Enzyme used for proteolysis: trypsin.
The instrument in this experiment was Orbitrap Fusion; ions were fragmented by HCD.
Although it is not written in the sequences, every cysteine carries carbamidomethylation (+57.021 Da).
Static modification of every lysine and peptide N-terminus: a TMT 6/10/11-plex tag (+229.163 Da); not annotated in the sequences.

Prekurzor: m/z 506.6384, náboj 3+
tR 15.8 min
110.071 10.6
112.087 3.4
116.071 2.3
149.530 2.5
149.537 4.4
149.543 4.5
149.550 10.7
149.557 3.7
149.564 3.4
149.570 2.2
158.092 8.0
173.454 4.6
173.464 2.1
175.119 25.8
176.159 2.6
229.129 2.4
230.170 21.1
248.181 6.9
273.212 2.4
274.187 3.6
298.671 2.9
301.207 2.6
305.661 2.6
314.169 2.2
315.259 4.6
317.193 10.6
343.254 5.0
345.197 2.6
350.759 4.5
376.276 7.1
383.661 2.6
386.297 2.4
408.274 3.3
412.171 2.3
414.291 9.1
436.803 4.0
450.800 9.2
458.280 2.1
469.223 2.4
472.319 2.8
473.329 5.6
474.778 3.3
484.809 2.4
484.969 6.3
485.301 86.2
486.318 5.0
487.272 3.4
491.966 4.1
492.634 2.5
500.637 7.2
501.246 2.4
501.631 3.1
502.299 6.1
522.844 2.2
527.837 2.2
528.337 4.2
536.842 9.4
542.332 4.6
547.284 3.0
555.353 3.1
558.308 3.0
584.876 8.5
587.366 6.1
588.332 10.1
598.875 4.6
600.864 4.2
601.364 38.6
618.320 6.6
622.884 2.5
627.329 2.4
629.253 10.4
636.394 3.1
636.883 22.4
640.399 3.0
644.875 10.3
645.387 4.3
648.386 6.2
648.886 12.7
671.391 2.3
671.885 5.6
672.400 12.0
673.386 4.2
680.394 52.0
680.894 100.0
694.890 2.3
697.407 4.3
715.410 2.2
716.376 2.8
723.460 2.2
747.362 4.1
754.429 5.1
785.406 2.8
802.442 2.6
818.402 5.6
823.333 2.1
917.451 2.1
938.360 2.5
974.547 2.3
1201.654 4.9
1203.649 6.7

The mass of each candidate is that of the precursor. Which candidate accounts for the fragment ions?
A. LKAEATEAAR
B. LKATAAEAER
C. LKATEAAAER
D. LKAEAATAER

Answer: A
Totals of matched b and y ions: 15 for A, 9 for B, 9 for C and 11 for D.

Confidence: 99%
Explained peaks: [(112.087, "immonium R-NH3"), (158.092, "y1-NH3"), (175.119, "y1"), (229.129, "y2-NH3"), (230.170, "intact tag"), (315.259, "a1"), (317.193, "y3"), (343.254, "b1"), (350.759, "b2(2+)"), (450.800, "b4(2+)"), (486.318, "b5(2+)"), (500.637, "parent-H2O(3+)"), (527.837, "b6-H2O(2+)"), (536.842, "b6(2+)"), (547.284, "y5"), (588.332, "y9(2+)"), (601.364, "b7(2+)"), (618.320, "y6"), (636.883, "b8(2+)"), (672.400, "b9(2+)"), (747.362, "y7"), (818.402, "y8")]
Probably mixed in: AIPADGHCMYR (3+, m/z 507.25): b2 414.291, y3 469.223, y4 629.253, b5 697.407, b6 754.429, y6 823.333, y7 938.360